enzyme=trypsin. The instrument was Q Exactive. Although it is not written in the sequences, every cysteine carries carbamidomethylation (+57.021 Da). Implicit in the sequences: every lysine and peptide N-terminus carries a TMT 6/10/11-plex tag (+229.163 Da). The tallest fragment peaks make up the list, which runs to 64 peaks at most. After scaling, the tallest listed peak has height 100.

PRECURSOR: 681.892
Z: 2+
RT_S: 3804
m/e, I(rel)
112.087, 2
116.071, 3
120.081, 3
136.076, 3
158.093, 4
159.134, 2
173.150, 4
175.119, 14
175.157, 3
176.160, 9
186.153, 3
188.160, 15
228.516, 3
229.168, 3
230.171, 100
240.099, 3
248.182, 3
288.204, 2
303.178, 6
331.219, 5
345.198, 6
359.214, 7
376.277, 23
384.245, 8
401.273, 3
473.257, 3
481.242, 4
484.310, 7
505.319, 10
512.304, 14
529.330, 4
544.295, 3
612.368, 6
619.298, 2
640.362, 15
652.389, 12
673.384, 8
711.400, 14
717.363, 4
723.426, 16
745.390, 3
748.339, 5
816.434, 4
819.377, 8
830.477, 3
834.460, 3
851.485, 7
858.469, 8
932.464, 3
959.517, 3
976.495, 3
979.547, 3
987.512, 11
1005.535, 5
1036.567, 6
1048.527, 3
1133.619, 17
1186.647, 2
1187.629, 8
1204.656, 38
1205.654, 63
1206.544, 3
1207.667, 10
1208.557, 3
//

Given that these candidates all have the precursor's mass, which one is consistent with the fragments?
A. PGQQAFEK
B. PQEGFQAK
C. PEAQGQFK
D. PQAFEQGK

A, i.e. PGQQAFEK. Matches among the b and y ions: 13 for A, 3 for B, 3 for C and 4 for D.

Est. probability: 99%
Marked peaks:
mz,ion
376.277,y1+ +K
505.319,y2+ +E
652.389,y3+ +F
723.426,y4+ +A
851.485,y5+ +Q
979.547,y6+ +Q
1036.567,y7+ +G
384.245,b2+ +PG
512.304,b3+ +Q
640.362,b4+ +Q
711.400,b5+ +A
858.469,b6+ +F
987.512,b7+ +E
834.460,y5-NH3+
484.310,a3+
612.368,a4+
830.477,a6+
959.517,a7+
673.384,precursor-NH3++
120.081,immonium F
230.171,whole tag